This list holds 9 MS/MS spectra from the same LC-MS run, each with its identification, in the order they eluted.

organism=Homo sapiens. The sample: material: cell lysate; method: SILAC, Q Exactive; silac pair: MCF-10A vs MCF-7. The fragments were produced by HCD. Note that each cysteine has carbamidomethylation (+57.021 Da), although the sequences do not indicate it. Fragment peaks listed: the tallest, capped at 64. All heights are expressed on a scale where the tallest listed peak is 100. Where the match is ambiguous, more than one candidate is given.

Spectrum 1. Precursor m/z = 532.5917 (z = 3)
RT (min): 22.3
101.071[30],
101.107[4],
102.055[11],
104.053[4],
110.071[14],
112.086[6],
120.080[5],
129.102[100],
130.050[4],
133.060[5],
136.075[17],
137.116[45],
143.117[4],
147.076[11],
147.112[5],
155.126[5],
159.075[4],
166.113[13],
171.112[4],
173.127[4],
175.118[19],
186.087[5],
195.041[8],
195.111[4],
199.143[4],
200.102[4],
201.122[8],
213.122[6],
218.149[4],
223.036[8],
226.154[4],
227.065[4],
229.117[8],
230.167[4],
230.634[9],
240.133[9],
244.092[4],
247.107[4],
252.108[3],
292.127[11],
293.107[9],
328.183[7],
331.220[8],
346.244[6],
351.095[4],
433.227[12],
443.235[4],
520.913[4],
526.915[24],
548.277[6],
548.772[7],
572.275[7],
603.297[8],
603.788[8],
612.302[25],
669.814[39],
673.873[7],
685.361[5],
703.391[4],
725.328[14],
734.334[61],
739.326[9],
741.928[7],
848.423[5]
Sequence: KEDQTEYLEERR
Match probability: 0.99
Other candidates: none
Share of listed intensity explained: 49%
Interpreted peaks:
| m/z | ion |
|---|---|
| 101.071 | imm. Q |
| 101.107 | a1 |
| 102.055 | imm. E |
| 112.086 | imm. R-NH3 |
| 136.075 | imm. Y |
| 166.113 | y2 2+ |
| 175.118 | y1 |
| 230.634 | y3 2+ |
| 240.133 | b2-H2O |
| 244.092 | internal DQ |
| 331.220 | y2 |
| 433.227 | y6 2+ |
| 443.235 | y3-NH3 |
| 526.915 | p-NH3 3+ |
| 548.277 | y8 2+ |
| 572.275 | y4-NH3 |
| 603.297 | y9-H2O 2+ |
| 603.788 | y9-NH3 2+ |
| 612.302 | y9 2+ |
| 669.814 | y10 2+ |
| 685.361 | y5-NH3 |
| 725.328 | y11-H2O 2+ |
| 734.334 | y11 2+ |
| 848.423 | y6-NH3 |

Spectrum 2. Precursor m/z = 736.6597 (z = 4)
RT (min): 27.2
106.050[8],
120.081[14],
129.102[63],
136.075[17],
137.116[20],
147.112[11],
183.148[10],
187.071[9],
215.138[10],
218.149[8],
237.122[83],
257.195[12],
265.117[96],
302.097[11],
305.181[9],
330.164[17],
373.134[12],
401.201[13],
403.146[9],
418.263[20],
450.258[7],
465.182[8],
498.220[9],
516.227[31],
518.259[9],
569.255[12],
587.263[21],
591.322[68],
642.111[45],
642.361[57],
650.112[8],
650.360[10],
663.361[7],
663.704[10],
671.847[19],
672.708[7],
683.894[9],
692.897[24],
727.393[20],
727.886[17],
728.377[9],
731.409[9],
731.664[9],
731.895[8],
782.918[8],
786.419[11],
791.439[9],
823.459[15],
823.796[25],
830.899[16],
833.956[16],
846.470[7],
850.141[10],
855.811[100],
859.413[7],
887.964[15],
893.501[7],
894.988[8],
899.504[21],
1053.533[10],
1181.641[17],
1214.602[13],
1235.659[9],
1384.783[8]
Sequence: TYIPPKGETKKKFKDPNAPKRPPSAF at M+1
Match probability: 0.90
Other candidates: none
Share of listed intensity explained: 49%
Interpreted peaks:
| m/z | ion |
|---|---|
| 120.081 | imm. F |
| 136.075 | imm. Y |
| 237.122 | y2 |
| 265.117 | b2 |
| 450.258 | y8 2+ |
| 518.259 | y5 |
| 591.322 | y11 2+ |
| 642.111 | y23 4+ |
| 642.361 | y23 4+ M+1 |
| 786.419 | y14 2+ |
| 823.459 | y22 3+ |
| 823.796 | y22 3+ M+1 |
| 855.811 | y23 3+ |
| 893.501 | y24 3+ |
| 899.504 | y8 |
| 1181.641 | y11 |

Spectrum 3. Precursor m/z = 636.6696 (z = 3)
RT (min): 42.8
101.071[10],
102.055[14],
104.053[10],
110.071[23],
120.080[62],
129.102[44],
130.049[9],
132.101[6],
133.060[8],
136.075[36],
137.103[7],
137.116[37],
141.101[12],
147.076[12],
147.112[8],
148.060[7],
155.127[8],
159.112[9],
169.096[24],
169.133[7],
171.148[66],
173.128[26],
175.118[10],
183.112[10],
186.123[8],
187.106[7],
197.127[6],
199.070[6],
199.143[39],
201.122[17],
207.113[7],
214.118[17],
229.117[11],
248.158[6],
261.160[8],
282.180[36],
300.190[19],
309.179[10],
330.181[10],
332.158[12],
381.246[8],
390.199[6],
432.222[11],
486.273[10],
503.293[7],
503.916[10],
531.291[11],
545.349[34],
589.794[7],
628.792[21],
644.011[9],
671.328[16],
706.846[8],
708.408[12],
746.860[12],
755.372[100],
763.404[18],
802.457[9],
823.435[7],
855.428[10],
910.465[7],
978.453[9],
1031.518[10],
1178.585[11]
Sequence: VVTVPAYFNDAQRQATK
Match probability: 0.99
Other candidates: none
Share of listed intensity explained: 59%
Protein: Endoplasmic reticulum chaperone BiP (HSPA5, P11021)
Position in protein: 169-185
Interpreted peaks:
| m/z | ion |
|---|---|
| 101.071 | imm. Q |
| 120.080 | imm. F |
| 129.102 | y1-H2O |
| 136.075 | imm. Y |
| 141.101 | internal PA-CO |
| 147.112 | y1 |
| 169.096 | internal PA |
| 169.133 | internal VP-CO |
| 171.148 | a2 |
| 173.128 | internal VT-CO |
| 183.112 | internal VT-H2O |
| 197.127 | internal VP |
| 199.143 | b2 |
| 201.122 | internal VT |
| 248.158 | y2 |
| 282.180 | b3-H2O |
| 300.190 | b3 |
| 332.158 | internal PAY |
| 381.246 | b4-H2O |
| 589.794 | y10 2+ |
| 671.328 | y11 2+ |
| 706.846 | y12 2+ |
| 746.860 | y13-NH3 2+ |
| 755.372 | y13 2+ |
| 855.428 | y15 2+ |
| 1031.518 | y9 |
| 1178.585 | y10 |

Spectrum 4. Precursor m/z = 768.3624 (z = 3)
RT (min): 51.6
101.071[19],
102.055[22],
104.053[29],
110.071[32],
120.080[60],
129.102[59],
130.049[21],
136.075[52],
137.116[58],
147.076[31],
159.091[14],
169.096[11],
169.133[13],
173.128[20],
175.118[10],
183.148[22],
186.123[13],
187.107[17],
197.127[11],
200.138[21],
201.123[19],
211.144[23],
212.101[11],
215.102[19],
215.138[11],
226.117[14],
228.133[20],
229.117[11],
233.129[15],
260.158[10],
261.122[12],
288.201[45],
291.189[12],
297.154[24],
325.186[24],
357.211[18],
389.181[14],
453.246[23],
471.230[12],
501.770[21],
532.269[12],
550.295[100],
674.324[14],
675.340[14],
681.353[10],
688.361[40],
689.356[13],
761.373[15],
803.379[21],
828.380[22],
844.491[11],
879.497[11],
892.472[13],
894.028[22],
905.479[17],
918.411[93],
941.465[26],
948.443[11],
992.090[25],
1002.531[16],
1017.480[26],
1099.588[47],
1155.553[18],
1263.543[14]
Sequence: GKDQQEAALVDMVN(+0.98)DGVEDLR
Match probability: 0.99
Other candidates: none
Share of listed intensity explained: 28%
Protein: Glutathione S-transferase P (GSTP1, P09211)
Position in protein: 81-101
Interpreted peaks:
| m/z | ion |
|---|---|
| 101.071 | imm. Q |
| 102.055 | imm. E |
| 104.053 | imm. M |
| 169.096 | b2-NH3 |
| 175.118 | y1 |
| 186.123 | b2 |
| 288.201 | y2 |
| 532.269 | y4 |
| 688.361 | y6 |
| 803.379 | y7 |
| 828.380 | b8 |
| 918.411 | y8 |
| 941.465 | b9 |
| 1017.480 | y9 |
| 1155.553 | b11 |
| 1263.543 | y11 |

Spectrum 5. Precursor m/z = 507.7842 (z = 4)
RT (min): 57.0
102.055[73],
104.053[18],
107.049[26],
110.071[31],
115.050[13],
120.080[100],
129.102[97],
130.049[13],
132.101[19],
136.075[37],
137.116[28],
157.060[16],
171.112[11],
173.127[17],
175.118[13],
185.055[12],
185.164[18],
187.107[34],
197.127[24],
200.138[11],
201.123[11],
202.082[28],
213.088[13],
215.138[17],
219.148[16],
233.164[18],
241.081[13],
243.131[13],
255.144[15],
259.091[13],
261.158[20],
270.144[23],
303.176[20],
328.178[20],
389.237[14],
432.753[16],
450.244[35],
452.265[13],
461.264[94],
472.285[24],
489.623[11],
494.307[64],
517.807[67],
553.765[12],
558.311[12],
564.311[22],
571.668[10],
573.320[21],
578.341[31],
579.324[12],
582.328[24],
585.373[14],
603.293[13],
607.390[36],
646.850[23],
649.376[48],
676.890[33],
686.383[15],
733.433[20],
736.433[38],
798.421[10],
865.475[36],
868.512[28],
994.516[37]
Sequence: (-17.03)-QLLRIEEELGSKAKFAGR
Match probability: 0.99
Other candidates: none
Share of listed intensity explained: 55%
Protein: Alpha-enolase (ENO1, P06733)
Position in protein: 409-426
Interpreted peaks:
| m/z | ion |
|---|---|
| 102.055 | imm. E |
| 120.080 | imm. F |
| 171.112 | internal LG |
| 175.118 | y1 |
| 197.127 | a2 |
| 200.138 | internal KA |
| 215.138 | internal IE-CO |
| 241.081 | internal EE-H2O |
| 243.131 | internal IE |
| 259.091 | internal EE |
| 303.176 | y3 |
| 389.237 | y7 2+ |
| 432.753 | y8 2+ |
| 450.244 | y4 |
| 452.265 | y9-H2O 2+ |
| 461.264 | y9 2+ |
| 494.307 | b4 |
| 517.807 | y10 2+ |
| 564.311 | y15 3+ |
| 573.320 | y11-H2O 2+ |
| 578.341 | y5 |
| 582.328 | y11 2+ |
| 607.390 | b5 |
| 646.850 | y12 2+ |
| 649.376 | y6 |
| 736.433 | b6 |
| 865.475 | b7 |
| 994.516 | b8 |

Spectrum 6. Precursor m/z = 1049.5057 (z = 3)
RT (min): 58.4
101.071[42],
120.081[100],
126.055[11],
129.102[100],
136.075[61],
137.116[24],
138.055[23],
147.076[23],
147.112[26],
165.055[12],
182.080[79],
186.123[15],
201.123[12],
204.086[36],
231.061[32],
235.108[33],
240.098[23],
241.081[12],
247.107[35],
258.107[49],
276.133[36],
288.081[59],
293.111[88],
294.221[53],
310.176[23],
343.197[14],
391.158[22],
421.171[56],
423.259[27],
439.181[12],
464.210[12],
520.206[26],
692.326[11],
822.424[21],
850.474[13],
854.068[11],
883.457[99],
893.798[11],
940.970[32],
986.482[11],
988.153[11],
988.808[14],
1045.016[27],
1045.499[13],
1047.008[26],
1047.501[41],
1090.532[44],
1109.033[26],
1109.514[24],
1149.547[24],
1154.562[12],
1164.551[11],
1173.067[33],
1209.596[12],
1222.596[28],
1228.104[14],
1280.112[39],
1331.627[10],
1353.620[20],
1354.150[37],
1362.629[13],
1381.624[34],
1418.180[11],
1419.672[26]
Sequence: GKYDLDFKSPDDPSRYISPDQLADLYK
Match probability: 0.90
Other candidates: none
Share of listed intensity explained: 41%
Protein: Alpha-enolase (ENO1, P06733)
Position in protein: 255-281
Interpreted peaks:
| m/z | ion |
|---|---|
| 101.071 | imm. Q |
| 120.081 | imm. F |
| 129.102 | y1-H2O |
| 136.075 | imm. Y |
| 147.076 | y2-NH3 2+ |
| 147.112 | y1 |
| 186.123 | b2 |
| 310.176 | y2 |
| 423.259 | y3 |
| 464.210 | b4 |
| 692.326 | b6 |
| 850.474 | y7 |
| 883.457 | y15 2+ |
| 940.970 | y16 2+ |
| 1047.008 | y18 2+ |
| 1047.501 | y18 2+ M+1 |
| 1090.532 | y19 2+ |
| 1154.562 | y20 2+ |
| 1228.104 | y21 2+ |
| 1353.620 | b24-H2O 2+ |
| 1362.629 | b24 2+ |
| 1381.624 | b12 |

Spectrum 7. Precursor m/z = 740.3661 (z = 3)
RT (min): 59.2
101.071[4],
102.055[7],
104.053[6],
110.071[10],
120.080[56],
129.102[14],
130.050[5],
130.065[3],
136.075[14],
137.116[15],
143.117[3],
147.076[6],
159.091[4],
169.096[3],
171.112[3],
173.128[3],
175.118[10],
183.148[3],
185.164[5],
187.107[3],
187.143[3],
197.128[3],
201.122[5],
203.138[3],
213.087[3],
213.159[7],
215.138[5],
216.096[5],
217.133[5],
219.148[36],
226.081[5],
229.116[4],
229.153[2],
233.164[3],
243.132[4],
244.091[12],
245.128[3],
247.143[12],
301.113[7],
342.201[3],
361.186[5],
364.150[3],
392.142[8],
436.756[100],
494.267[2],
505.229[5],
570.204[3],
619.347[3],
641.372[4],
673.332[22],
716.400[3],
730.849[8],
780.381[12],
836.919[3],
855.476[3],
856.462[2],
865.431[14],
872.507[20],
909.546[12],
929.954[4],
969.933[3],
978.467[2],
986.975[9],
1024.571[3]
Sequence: FVNEGLVDGWDDPRFPTVR
Match probability: 0.99
Other candidates: none
Share of listed intensity explained: 71%
Protein: Bifunctional glutamate/proline--tRNA ligase (EPRS1, P07814)
Position in protein: 441-459
Interpreted peaks:
| m/z | ion |
|---|---|
| 102.055 | imm. E |
| 120.080 | imm. F |
| 143.117 | internal GL-CO |
| 159.091 | imm. W |
| 171.112 | internal GL |
| 173.128 | internal TV-CO |
| 175.118 | y1 |
| 185.164 | internal LV-CO |
| 201.122 | internal TV |
| 213.087 | internal DP |
| 213.159 | internal LV |
| 216.096 | internal NE-CO |
| 217.133 | internal FP-CO |
| 219.148 | a2 |
| 226.081 | internal NE-H2O |
| 244.091 | internal NE |
| 245.128 | internal FP |
| 247.143 | b2 |
| 301.113 | internal NEG |
| 361.186 | b3 |
| 436.756 | y7 2+ |
| 494.267 | y8 2+ |
| 673.332 | y11 2+ |
| 730.849 | y12 2+ |
| 780.381 | y13 2+ |
| 836.919 | y14 2+ |
| 855.476 | y7-NH3 |
| 865.431 | y15 2+ |
| 872.507 | y7 |
| 929.954 | y16 2+ |
| 978.467 | y17-NH3 2+ |
| 986.975 | y17 2+ |

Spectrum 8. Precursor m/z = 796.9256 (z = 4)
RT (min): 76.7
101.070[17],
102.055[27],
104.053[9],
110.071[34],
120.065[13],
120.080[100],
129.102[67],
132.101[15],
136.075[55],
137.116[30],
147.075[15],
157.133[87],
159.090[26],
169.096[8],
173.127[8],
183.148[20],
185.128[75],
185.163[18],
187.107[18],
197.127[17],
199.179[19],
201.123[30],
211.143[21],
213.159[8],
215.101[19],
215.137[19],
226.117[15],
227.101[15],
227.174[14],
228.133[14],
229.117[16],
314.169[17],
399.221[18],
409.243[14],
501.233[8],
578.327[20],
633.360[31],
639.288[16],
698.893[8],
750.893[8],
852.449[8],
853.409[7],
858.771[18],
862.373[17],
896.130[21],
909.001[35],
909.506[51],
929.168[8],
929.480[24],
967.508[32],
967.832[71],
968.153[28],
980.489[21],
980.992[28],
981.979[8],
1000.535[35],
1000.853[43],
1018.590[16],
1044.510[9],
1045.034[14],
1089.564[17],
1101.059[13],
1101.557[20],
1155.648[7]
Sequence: ALVDVIEDKLKGEMMDLQHGSLFLRTPK at M+1
Match probability: 0.90
Other candidates: none
Share of listed intensity explained: 46%
Protein: L-lactate dehydrogenase A chain (LDHA, P00338)
Position in protein: 49-76
Interpreted peaks:
| m/z | ion |
|---|---|
| 101.070 | imm. Q |
| 102.055 | imm. E |
| 104.053 | imm. M |
| 110.071 | imm. H |
| 120.080 | imm. F |
| 129.102 | y1-H2O |
| 157.133 | a2 |
| 185.128 | b2 |
| 314.169 | internal VDV |
| 399.221 | b4 |
| 578.327 | y10 2+ |
| 633.360 | y11-H2O 2+ |
| 698.893 | y12 2+ |
| 896.130 | y23 3+ |
| 929.168 | y24 3+ |
| 967.508 | y25 3+ |
| 980.489 | y17 2+ |
| 980.992 | y17 2+ M+1 |
| 1000.535 | y26 3+ |
| 1018.590 | y9 |
| 1101.059 | y19 2+ |
| 1101.557 | y19 2+ M+1 |
| 1155.648 | y10 |

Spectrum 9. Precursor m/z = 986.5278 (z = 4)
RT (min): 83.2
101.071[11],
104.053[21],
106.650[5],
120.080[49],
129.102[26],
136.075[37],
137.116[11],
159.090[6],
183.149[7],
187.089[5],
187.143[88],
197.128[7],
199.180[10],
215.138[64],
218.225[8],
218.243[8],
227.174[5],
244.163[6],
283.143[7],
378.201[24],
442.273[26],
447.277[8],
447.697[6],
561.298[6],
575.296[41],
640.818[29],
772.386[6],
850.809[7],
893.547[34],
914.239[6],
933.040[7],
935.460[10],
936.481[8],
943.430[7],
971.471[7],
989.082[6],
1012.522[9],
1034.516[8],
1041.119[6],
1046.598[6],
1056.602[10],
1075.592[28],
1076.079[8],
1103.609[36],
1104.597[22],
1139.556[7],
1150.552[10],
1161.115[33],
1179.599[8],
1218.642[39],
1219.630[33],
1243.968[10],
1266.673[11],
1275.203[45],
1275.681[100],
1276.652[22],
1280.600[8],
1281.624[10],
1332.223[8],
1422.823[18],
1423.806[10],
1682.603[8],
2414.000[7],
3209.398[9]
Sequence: TLYFKDGPLNMILDDGGDLTNLIHTKYPQLLPGIR at M+1
Match probability: 0.90
Other candidates: none
Share of listed intensity explained: 57%
Protein: Adenosylhomocysteinase (AHCY, P23526)
Position in protein: 117-151
Interpreted peaks:
| m/z | ion |
|---|---|
| 101.071 | imm. Q |
| 104.053 | imm. M |
| 120.080 | imm. F |
| 136.075 | imm. Y |
| 187.143 | a2 |
| 197.128 | b2-H2O |
| 199.180 | internal IL-CO |
| 215.138 | b2 |
| 227.174 | internal IL |
| 378.201 | b3 |
| 442.273 | y4 |
| 447.277 | y8 2+ |
| 575.296 | b10 2+ |
| 640.818 | b11 2+ |
| 893.547 | y8 |
| 989.082 | y17 2+ |
| 1046.598 | y18 2+ |
| 1056.602 | y9 |
| 1103.609 | y20 2+ |
| 1161.115 | y21 2+ |
| 1218.642 | y22 2+ |
| 1266.673 | y23-NH3 2+ |
| 1275.203 | y23 2+ |
| 1422.823 | y12 |